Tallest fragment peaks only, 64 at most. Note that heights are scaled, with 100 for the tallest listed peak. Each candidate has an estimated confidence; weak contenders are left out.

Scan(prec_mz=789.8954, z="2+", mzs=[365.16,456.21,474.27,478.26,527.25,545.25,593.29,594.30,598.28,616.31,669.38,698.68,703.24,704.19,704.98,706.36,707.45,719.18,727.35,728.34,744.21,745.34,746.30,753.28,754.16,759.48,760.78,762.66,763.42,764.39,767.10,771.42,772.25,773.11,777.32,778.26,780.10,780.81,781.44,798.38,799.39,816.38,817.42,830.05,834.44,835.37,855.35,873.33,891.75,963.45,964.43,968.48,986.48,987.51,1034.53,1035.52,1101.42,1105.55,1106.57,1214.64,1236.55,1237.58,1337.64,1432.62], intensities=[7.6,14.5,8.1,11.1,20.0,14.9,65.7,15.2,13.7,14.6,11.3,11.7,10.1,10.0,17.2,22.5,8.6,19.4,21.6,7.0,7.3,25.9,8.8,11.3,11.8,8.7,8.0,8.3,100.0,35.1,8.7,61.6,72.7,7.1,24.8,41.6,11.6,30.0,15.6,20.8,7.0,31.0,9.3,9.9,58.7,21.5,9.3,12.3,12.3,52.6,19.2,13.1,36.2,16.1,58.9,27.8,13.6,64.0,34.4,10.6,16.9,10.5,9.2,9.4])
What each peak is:
365.16 → y2
478.26 → y3
593.29 → y4
706.36 → y5
763.42 → y6
834.44 → y7
963.45 → y8
1034.53 → y9
1105.55 → y10
1236.55 → y11
1337.64 → y12
669.38 → y12²⁺
704.98 → y13²⁺
474.27 → b5
545.25 → b6
616.31 → b7
745.34 → b8
816.38 → b9
873.33 → b10
986.48 → b11
1101.42 → b12
1214.64 → b13
1432.62 → b14
456.21 → b5-H2O
527.25 → b6-H2O
598.28 → b7-H2O
727.35 → b8-H2O
798.38 → b9-H2O
855.35 → b10-H2O
968.48 → b11-H2O
780.81 → p-H2O²⁺
594.30 → y4 isotope
707.45 → y5 isotope
746.30 → b8 isotope
764.39 → y6 isotope
835.37 → y7 isotope
964.43 → y8 isotope
987.51 → b11 isotope
1035.52 → y9 isotope
1106.57 → y10 isotope
1237.58 → y11 isotope
Match: GIATMAAEAGIDLW(diox)K
Estimated probability: 90%
PTMs: dioxidation on W14
Chemical formula: C69H111N17O23S
Monoisotopic mass: 1577.7759 Da
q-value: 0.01
Protein: Large ribosomal subunit protein bL28c (CHLRE_06g265800v5, A8HWS8)

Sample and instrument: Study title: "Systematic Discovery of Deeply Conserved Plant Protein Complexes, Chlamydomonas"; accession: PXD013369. Species: Chlamydomonas reinhardtii. Recorded for this sample: run type: fraction series; strain: UTEX 2337 (cell wall-less); material: whole cells; extract: nuclear extract (CelLytic PN kit); method: size exclusion fractionation (BioSep-SEC-s4000), Orbitrap Fusion; fraction: 14. The sample was digested using trypsin. Fragment tolerance: 0.5 m/z.